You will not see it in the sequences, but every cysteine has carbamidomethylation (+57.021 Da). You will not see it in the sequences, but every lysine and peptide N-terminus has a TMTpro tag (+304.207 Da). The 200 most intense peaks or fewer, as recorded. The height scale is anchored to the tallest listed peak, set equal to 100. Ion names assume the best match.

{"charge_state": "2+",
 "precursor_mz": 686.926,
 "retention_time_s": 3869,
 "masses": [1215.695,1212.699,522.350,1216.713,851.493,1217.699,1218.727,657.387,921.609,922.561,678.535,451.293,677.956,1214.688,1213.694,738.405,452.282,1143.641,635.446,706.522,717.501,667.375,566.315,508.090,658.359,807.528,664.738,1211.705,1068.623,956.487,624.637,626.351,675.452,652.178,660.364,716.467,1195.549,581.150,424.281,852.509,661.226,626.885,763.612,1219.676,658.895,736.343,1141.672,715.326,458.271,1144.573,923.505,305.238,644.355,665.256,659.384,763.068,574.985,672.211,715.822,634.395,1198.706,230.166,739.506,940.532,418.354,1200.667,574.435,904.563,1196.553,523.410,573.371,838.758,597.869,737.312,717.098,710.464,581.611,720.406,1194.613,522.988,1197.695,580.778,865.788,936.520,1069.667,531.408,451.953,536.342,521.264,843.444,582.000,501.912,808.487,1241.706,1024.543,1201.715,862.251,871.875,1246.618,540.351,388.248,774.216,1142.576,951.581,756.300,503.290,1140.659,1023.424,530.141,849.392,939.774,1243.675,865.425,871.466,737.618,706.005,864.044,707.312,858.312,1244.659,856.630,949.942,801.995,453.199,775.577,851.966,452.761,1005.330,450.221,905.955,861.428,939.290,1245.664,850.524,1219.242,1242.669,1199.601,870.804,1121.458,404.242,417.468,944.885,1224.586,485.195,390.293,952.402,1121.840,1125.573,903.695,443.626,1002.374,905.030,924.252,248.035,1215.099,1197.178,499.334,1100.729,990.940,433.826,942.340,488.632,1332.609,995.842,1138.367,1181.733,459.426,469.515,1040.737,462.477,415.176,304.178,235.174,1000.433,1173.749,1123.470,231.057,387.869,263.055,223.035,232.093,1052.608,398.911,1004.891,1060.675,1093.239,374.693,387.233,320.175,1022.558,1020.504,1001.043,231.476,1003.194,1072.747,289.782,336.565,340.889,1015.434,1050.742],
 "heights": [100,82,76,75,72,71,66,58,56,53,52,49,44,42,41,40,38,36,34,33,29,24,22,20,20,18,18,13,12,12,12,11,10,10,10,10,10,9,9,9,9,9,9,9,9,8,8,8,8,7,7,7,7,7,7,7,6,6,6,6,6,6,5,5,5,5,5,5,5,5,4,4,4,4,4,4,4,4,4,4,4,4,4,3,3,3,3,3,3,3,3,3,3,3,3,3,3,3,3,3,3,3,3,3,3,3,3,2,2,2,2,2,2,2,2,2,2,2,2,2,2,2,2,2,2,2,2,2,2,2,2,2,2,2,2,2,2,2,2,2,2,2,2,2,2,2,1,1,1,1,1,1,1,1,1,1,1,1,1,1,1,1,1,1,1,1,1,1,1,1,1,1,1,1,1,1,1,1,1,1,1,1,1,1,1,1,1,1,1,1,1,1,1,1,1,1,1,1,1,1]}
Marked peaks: 424.28 a1, 452.28 b1, 452.76 y6-NH3++, 522.35 y2, 566.32 b2, 635.45 y3, 667.38 b3, 720.41 b4-H2O, 738.41 b4, 807.53 y5, 851.49 b5, 852.51 b5 isotope, 904.56 y6-NH3, 922.56 b6
Interpretation: FNTAIAK
ID confidence: firm, 99%
Elemental formula: C51[13C]14H107N11[15N]4O16; Monoisotopic mass: 1371.8371 Da; Backbone bonds with an ion: 6 of 6; Protein: Leucine--tRNA ligase (leuS, A0A291Q861); Protein positions: 834-840; Measured neutral mass: 1371.837 Da

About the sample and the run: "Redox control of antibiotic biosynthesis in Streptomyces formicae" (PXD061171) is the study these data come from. Material from Streptomyces formicae was analysed. For digestion, trypsin was used. How were the spectra acquired? On Orbitrap Eclipse, using CID.